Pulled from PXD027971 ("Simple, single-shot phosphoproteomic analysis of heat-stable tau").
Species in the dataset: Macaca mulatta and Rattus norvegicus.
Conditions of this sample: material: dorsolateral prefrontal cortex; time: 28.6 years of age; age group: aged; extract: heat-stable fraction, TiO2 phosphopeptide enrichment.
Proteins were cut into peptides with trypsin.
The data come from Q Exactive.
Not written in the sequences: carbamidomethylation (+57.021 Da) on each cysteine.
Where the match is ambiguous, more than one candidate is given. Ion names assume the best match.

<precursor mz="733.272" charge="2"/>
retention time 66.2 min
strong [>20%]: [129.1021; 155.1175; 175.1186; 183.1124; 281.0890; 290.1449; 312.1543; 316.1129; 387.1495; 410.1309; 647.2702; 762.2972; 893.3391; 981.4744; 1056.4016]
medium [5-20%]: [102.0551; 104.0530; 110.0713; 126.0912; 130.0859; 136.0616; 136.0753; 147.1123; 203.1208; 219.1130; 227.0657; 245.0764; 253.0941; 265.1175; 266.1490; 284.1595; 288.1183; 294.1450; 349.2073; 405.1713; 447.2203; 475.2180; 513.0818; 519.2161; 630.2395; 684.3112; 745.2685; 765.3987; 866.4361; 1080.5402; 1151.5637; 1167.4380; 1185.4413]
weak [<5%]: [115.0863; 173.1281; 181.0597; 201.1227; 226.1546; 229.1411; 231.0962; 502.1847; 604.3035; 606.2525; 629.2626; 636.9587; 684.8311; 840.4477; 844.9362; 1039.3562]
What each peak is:
ion	m/z
y1	175.1186
y2	290.1449
y3	405.1713
y4	519.2161
y5	647.2702
y6	762.2972
y7	893.3391
y8	1056.4016
y9	1185.4413
b2	281.0890
b3	410.1309
y4-NH3	502.1847
y5-H2O	629.2626
y5-NH3	630.2395
y6-NH3	745.2685
y9-H2O	1167.4380
b2-H3PO4	183.1124
b3-H3PO4	312.1543
b4-H3PO4	475.2180
b5-H3PO4	606.2525
a2	253.0941
E immonium	102.0551
M immonium	104.0530
Y immonium	136.0753
Sequences that fit:
1) S[Phospho]LEYMDQNDDR (firm)
PTMs: phosphorylation on S1; Molecular formula: C55H85N16O27PS; Calculated mass: 1464.5228 Da; Share of listed intensity explained: 62%; Backbone bonds with an ion: 9 of 10; Measured neutral mass: 1464.529 Da; Termini: one end was not made by the enzyme